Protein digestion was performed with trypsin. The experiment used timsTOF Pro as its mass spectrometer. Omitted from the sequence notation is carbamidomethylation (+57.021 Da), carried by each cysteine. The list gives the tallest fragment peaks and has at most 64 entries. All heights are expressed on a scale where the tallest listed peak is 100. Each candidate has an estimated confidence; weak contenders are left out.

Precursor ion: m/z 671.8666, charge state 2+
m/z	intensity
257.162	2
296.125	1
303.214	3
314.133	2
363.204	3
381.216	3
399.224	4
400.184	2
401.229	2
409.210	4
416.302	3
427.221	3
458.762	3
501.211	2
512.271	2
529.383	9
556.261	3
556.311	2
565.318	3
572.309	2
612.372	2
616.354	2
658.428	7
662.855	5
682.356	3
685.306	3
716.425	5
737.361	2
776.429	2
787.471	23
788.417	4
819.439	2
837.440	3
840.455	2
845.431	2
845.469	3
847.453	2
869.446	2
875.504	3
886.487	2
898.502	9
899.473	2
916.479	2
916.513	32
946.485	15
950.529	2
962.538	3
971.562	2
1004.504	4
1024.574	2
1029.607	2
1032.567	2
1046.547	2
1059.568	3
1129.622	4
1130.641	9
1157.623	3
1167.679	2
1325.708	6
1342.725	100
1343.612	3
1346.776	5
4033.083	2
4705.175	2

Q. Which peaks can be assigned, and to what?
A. 303.21 -> y2 | 416.30 -> y3 | 529.38 -> y4 | 658.43 -> y5 | 787.47 -> y6 | 916.51 -> y7 | 458.76 -> y7++ | 1029.61 -> y8 | 1130.64 -> y9 | 616.35 -> y10++ | 314.13 -> b3 | 427.22 -> b4 | 556.26 -> b5 | 685.31 -> b6 | 898.50 -> y7-H2O | 899.47 -> y7-NH3 | 296.13 -> b3-H2O | 409.21 -> b4-H2O | 399.22 -> a4 | 662.86 -> prec-H2O++ | 1342.73 -> prec

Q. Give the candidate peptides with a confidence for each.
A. [Gln->pyro-Glu]-QTTIEEELLKR
Certainty: 99%
Another precursor seems to contribute: ANVITGELEELR (2+, m/z 672.37): 556.31 -> b6 | 788.42 -> y6 | 946.49 -> y8 | 1059.57 -> y9